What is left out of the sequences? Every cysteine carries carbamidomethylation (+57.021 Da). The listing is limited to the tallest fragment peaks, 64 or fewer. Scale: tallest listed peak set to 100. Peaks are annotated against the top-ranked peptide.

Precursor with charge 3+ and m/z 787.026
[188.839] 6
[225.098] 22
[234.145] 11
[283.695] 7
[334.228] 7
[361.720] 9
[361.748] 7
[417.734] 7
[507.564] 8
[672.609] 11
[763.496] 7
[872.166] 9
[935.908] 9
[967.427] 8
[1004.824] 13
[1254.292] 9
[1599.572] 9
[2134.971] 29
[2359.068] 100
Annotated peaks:
mz,ion
225.098,b2
234.145,y2
967.427,y9
2134.971,y19
2359.068,precursor
What it could be:
1. SHNDNQKPKEDVESTTDAESK (60%)
Precursor neutral mass: 2358.056 Da

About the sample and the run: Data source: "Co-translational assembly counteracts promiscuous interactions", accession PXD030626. Taxon: Saccharomyces cerevisiae. Digestion of the proteins employed trypsin. Acquisition instrument: Orbitrap Fusion Lumos. Peaks come from MaxQuant's processed lists, in which most multiply charged fragments are given as 1+.